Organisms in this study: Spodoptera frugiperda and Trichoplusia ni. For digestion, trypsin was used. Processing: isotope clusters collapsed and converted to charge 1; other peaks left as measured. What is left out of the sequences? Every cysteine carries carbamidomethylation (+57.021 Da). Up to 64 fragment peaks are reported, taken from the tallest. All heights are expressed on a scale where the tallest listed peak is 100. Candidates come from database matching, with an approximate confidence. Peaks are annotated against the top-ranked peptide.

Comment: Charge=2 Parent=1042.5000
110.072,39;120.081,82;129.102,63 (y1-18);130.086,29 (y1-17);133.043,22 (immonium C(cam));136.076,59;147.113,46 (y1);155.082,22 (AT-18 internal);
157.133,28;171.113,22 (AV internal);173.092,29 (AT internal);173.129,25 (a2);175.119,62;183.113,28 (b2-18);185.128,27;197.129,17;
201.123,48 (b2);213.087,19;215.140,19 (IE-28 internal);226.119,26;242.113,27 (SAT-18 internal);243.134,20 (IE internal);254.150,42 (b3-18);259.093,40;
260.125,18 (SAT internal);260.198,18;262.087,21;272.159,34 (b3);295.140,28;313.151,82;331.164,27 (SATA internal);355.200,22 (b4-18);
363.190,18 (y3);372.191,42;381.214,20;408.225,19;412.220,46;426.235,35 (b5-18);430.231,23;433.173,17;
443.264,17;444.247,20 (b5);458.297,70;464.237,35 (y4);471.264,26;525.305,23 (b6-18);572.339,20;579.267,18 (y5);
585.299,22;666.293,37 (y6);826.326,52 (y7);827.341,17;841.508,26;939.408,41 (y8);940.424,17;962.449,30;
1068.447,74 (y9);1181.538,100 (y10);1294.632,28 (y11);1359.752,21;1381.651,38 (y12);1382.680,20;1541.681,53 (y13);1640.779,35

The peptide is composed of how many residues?
19 residues long.

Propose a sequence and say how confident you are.
LSATAVCSIIELCSDTTDK, 99%

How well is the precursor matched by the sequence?
Theoretical m/z 1042.4979; mass error +2.0 ppm.

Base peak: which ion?
The identity of the m/z 1181.538 peak is y10: the last 10 residues (IELCSDTTDK), charge 1+.

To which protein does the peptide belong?
SFRICE_009976 (SFRICE_009976, A0A2H1V950, Spodoptera frugiperda), residues 562 to 580; the same sequence is also encoded elsewhere (other genes: 2).

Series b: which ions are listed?
b2, b3 and b5.